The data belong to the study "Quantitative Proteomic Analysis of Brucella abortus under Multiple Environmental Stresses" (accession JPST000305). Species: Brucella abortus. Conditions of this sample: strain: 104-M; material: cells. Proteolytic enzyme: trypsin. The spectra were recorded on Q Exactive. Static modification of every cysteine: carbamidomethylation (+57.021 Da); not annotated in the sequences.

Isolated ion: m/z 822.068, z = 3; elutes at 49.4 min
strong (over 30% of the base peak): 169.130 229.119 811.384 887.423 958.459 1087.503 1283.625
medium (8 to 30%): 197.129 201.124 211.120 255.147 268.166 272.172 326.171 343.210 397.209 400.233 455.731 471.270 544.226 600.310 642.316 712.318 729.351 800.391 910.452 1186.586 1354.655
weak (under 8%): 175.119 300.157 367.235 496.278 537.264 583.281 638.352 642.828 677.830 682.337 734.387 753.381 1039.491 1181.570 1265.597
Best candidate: VEEADPAVVEAAPVEASAEEAGAPR
Estimated confidence: confident
Modifications: none
Chemical formula: C104H166N28O41
Monoisotopic mass: 2463.1765 Da
Share of listed intensity explained: 85%
Protein match: DUF4167 domain-containing protein (BruAb1_1844, Q57B26)
Protein positions: 197-221
Neutral mass: 2463.182 Da
Residues whose order the peaks leave open: V1-E2, E3-D5, P6-A7, P13-V14
Assigned peaks: 175.119 is y1, 197.129 is int(PV), 201.124 is a2, 229.119 is b2, 255.147 is y2-NH3, 268.166 is int(PAV), 272.172 is y2, 300.157 is int(VEA), 326.171 is int(PVE), 343.210 is y3, 367.235 is int(PAVV), 397.209 is int(APVE), 400.233 is y4, 471.270 is y5, 496.278 is int(PAVVE), 544.226 is b5, 583.281 is y6-NH3, 600.310 is y6, 642.316 is y13++, 677.830 is y14++, 712.318 is b7, 729.351 is y7, 800.391 is y8, 811.384 is b8, 887.423 is y9, 910.452 is b9, 958.459 is y10, 1039.491 is b10, 1087.503 is y11, 1181.570 is b12, 1283.625 is y13, 1354.655 is y14